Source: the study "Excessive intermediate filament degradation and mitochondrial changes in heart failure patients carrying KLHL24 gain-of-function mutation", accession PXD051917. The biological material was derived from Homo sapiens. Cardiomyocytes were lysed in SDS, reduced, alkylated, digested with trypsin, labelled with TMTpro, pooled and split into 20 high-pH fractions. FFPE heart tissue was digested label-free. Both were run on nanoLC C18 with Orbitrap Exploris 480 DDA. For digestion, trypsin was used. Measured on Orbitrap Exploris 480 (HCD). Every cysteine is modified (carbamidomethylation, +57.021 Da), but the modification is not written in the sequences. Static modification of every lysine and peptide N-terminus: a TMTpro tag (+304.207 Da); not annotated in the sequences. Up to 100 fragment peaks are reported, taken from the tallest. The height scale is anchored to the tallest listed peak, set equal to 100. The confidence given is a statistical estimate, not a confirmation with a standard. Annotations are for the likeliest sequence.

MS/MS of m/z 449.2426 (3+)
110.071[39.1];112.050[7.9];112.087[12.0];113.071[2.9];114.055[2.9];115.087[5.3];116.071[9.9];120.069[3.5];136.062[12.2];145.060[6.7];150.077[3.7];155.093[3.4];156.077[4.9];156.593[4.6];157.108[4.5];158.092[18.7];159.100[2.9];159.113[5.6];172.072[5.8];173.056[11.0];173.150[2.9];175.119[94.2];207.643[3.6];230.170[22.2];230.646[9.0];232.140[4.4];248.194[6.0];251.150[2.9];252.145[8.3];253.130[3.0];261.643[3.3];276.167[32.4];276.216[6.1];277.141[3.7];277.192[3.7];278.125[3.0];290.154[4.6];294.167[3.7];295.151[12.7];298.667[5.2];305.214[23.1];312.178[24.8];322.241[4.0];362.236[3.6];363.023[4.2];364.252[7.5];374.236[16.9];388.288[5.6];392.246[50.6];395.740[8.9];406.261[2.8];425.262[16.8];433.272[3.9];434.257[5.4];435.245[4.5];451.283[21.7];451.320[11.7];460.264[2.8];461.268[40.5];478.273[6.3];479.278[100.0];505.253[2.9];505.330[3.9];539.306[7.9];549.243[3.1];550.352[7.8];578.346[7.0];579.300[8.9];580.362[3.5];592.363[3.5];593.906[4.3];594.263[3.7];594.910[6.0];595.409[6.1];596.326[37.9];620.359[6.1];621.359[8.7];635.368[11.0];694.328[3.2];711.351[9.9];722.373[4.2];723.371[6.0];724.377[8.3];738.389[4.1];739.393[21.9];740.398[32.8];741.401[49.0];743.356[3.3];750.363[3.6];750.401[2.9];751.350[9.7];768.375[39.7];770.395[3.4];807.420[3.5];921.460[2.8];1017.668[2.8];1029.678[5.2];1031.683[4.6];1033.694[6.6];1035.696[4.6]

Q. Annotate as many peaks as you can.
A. immonium H (110.071), immonium R-17 (112.087), internal GN(deam)-28 (145.060), y2^2+ (156.593), y1-18 (157.108), y1-17 (158.092), internal GN (172.072), internal GN(deam) (173.056), y1 (175.119), internal LH (251.150), y4-17^2+ (261.643), y5-17^2+ (290.154), y2-18 (294.167), y2-17 (295.151), y5^2+ (298.667), cleaved tag (305.214), y2 (312.178), a1 (364.252), b1 (392.246), y3 (425.262), a2 (451.283), b2-18 (461.268), b2 (479.278), y4 (539.306), a3 (550.352), b3 (578.346), y5-17 (579.300), y5 (596.326), b4 (635.368), y6-17 (694.328), y6 (711.351), b5 (750.401), y7-17 (751.350), y7 (768.375), b6 (807.420), b7 (921.460)

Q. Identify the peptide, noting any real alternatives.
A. SSVGN(deam)GNLHR
Confidence in the match: 0.99

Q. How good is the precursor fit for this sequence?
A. Calculated m/z 449.2430 implies an error of -0.8 ppm.